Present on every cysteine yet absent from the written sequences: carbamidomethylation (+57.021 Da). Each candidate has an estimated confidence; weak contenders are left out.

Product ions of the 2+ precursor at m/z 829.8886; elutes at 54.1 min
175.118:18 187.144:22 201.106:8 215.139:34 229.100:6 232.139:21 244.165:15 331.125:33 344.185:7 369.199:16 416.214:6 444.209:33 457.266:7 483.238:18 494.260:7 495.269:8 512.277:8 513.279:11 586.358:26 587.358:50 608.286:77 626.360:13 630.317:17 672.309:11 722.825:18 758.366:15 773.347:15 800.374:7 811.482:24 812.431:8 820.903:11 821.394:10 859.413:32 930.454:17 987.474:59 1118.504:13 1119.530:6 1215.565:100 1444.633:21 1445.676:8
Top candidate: ITGGDPMGATQFNHGR 99%
Molecular formula: C69H107N23O23S
Mass error: -0.3 ppm
Intensity explained: 75%
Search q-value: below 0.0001
Peak labels:
1215.565: y11
608.286: y11 2+
987.474: y9
215.139: b2
444.209: b5
331.125: TGGD internal
859.413: y7
187.144: a2
232.139: y2
1444.633: y14
722.825: y14 2+
483.238: y4
175.118: y1
630.317: y5
930.454: y8
369.199: y3
773.347: y15 2+
244.165: a3
758.366: y6
1118.504: y10
672.309: b7
201.106: PM-CO internal
229.100: PM internal
416.214: a5

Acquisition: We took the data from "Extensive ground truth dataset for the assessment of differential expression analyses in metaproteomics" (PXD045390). Digestion enzyme: trypsin. How were the spectra acquired? On Orbitrap Exploris 480, using HCD.